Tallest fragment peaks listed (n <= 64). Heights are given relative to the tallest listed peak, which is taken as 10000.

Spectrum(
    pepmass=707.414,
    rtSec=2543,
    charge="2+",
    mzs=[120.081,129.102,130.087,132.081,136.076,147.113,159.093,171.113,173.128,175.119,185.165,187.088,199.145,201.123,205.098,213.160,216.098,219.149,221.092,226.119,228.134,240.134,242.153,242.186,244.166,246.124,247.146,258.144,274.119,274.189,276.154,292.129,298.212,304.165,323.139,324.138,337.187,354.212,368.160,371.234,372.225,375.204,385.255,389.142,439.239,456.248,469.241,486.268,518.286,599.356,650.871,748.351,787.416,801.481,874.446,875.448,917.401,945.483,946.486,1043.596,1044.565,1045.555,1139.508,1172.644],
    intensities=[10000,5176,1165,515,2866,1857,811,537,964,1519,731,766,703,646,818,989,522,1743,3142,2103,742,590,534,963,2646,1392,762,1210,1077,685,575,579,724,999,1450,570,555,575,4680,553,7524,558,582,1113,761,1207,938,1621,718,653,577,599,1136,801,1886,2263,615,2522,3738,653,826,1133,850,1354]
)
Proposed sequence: LKEELGLILEEK (90%)
Intensity explained: 17% | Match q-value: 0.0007 | Protein's organism: Homo sapiens | Order not shown by the fragments: E4-L5, G6-I8, L9-E10
Peak identities:
129.102 y1-H2O
147.113 y1
1172.644 y10
258.144 y2-H2O
130.087 y1-NH3
242.186 b2
801.481 y7
518.286 y4
1043.596 y9
650.871 y11++
276.154 y2
371.234 b3

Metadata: The material is from Homo sapiens. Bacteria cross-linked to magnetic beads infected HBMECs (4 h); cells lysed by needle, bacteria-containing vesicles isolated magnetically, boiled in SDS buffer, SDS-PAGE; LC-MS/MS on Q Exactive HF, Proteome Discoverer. Conditions of this sample: strain: HBMEC (human brain microvascular endothelial cells). The peptides result from digestion with trypsin. Instrument: Q Exactive HF (fragmentation by HCD).